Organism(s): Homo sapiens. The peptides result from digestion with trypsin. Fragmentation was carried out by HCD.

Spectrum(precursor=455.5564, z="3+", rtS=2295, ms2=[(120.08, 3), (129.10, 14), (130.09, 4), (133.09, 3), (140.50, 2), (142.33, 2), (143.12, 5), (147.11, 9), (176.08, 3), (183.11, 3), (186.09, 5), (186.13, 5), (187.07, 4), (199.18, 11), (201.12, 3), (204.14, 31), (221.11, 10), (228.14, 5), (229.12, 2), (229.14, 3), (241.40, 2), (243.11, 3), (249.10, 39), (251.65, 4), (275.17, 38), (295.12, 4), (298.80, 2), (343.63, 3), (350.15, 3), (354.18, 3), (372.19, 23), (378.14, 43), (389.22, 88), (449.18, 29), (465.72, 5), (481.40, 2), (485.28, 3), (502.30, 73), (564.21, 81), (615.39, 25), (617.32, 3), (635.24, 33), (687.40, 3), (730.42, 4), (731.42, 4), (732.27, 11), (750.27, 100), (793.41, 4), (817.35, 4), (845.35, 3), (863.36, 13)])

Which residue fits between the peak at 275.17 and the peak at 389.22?
The step is 114.05; asparagine (N) has residue mass 114.04 and matches it.

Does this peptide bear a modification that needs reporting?
Yes, as follows: cyclisation to pyroglutamate on the N-terminus.

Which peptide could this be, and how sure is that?
[Gln->pyro-Glu]-QHEADADLINAGK (99%)

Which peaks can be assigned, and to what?
y1-H2O (129.10), y1-NH3 (130.09), y1 (147.11), internal NA (186.09), y2-H2O (186.13), internal AD (187.07), internal DL-CO (201.12), y2 (204.14), a2 (221.11), internal IN (228.14), internal DL (229.12), internal NAG (243.11), b2 (249.10), y5^2+ (251.65), y3 (275.17), a3 (350.15), y4-NH3 (372.19), b3 (378.14), y4 (389.22), b4 (449.18), y5-NH3 (485.28), y5 (502.30), b5 (564.21), y6 (615.39), b6 (635.24), y7 (730.42), b7-H2O (732.27), b7 (750.27), b8-H2O (845.35), b8 (863.36)

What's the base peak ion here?
m/z 750.27 is due to b7, that is, the first 7 residues (QHEADAD), charge 1+.

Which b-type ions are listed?
b2, b3, b4, b5, b6, b7 and b8.

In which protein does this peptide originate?
Succinyl-CoA:3-ketoacid coenzyme A transferase 1, mitochondrial (OXCT1, P55809), residues 356 to 368.